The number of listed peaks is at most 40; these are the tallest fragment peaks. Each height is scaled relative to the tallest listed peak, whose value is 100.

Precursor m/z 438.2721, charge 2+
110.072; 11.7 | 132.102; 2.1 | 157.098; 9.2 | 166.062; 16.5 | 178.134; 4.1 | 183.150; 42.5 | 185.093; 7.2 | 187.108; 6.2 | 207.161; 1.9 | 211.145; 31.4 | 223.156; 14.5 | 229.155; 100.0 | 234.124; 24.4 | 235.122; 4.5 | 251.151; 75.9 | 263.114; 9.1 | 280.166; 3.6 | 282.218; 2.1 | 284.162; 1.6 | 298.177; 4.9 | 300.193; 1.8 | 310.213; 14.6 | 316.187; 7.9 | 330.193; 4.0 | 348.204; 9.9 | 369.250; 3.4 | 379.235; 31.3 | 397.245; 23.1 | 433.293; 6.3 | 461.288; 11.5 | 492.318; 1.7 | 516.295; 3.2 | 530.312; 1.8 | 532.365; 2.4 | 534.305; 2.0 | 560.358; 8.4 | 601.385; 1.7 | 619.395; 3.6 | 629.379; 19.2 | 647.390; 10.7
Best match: LHPIVSPI, 99%
Modified residues: none
Calculated monoisotopic mass: 874.5276 Da
Mass error: +2.3 ppm
Bonds covered: 6 of 7
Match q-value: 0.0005
Cleavage: one end was not made by the enzyme
Residues the ladder does not order: L1-H2
Fragment matches:
mz,ion
110.072,immonium H
132.102,y1
157.098,int(SP-28)
185.093,int(SP)
187.108,int(VS)
211.145,y2-18
223.156,a2
229.155,y2
251.151,b2
284.162,int(VSP)
298.177,y3-18
300.193,int(IVS)
310.213,int(PIV)
316.187,y3
330.193,b3-18
348.204,b3
397.245,y4-18
433.293,a4
461.288,b4
532.365,a5
560.358,b5
619.395,a6
629.379,b6-18
647.390,b6

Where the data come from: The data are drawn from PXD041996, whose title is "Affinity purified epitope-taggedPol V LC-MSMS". The sample analysed here came from Arabidopsis thaliana. Sample conditions: strain: T87 cell line; material: cultured cells; genotype: stably expressing 3xFLAG-10xHis-NRPE1 and GFP; extract: anti-FLAG affinity purified Pol V complex; medium: JPL3 medium. Digestion was done with trypsin. The instrument in this experiment was Q Exactive; ions were fragmented by HCD.